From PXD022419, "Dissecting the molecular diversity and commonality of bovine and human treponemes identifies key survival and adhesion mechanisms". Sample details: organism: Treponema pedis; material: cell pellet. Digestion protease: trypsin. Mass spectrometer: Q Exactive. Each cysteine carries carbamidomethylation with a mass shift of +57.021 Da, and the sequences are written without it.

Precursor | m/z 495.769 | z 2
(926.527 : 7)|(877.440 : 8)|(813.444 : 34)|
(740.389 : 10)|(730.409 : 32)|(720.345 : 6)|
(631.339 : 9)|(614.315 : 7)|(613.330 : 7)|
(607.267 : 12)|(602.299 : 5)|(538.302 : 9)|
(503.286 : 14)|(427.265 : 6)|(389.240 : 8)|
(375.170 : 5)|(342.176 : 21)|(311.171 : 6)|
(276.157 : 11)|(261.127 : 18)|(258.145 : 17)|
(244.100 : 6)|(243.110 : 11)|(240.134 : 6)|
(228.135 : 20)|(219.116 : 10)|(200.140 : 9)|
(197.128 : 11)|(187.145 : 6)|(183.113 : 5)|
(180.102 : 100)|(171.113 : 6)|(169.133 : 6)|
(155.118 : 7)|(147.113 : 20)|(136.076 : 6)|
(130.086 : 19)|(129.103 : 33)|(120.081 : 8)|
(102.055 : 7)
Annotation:
147.113	y1
276.157	y2
389.240	y3
503.286	y4
631.339	y5
730.409	y6
877.440	y7
261.127	b2
602.299	b5
129.103	y1-18
130.086	y1-17
258.145	y2-18
613.330	y5-18
614.315	y5-17
813.444	y7-64
197.128	b2-64
538.302	b5-64
342.176	internal-VQN
375.170	internal-M(ox)VQ
102.055	E immonium
Top hit: IM(ox)VQNIEK
How sure: 99%
Chemical formula: C42H75N11O14S | Intensity explained: 54% | Backbone bonds with an ion: 7 of 7 | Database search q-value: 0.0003 | Source protein: ABC transporter substrate-binding protein (TPE_1665, S5ZNJ6) | Observed mass: 989.523 Da